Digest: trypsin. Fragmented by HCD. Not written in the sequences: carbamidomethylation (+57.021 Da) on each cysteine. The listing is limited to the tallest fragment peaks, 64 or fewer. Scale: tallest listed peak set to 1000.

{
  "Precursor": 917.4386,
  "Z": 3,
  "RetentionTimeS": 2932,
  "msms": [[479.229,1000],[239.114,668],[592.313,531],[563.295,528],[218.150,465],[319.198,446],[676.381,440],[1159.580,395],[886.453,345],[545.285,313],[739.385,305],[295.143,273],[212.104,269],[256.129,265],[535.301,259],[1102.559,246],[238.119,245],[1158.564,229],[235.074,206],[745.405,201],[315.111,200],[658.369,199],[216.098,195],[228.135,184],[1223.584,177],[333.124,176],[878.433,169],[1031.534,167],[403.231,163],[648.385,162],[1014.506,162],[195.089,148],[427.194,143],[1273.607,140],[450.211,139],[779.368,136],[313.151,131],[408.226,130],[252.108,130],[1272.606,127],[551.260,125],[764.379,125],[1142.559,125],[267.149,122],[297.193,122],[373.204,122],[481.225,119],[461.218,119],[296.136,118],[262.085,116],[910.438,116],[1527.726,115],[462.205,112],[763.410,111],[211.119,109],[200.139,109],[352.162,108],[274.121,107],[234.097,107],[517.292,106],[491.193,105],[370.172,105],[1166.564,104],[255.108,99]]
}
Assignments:
218.150  y2
319.198  y3
479.229  y4
592.313  y5
739.385  y6
886.453  y7
1014.506  y8
1158.564  y10
1272.606  y11
1527.726  y14
239.114  b2
296.136  b3
450.211  b5
563.295  b6
676.381  b7
763.410  b8
910.438  b9
1166.564  b12
1223.584  b13
200.139  y2-H2O
461.218  y4-H2O
462.205  y4-NH3
545.285  b6-H2O
658.369  b7-H2O
745.405  b8-H2O
373.204  b8-H2O²⁺
1031.534  b11-CH4SO
1102.559  b12-CH4SO
211.119  a2
535.301  a6
648.385  a7
212.104  internal GPG
216.098  internal TN
235.074  internal SM(+15.99)
238.119  internal TGP-H2O
256.129  internal TGP
262.085  internal CT
267.149  internal FF-CO
274.121  internal IC
295.143  internal FF
313.151  internal TGPG
333.124  internal M(+15.99)AN
370.172  internal PGTN
408.226  internal FFI
427.194  internal PGTNG
1273.607  y11 iso1
Peptide candidates: {"HTGPGILSM(+15.99)ANAGPGTNGSQFFICTAK": "secure, 99%"}
Molecular formula: C118H184N34O38S2
Theoretical neutral mass: 2749.2952 Da
Explained intensity: 80%
Bonds covered: 18 of 26
Residues the ladder does not order: H1-T2, P4-G5, A10-A12, P14-T16, G18-S19, A26-K27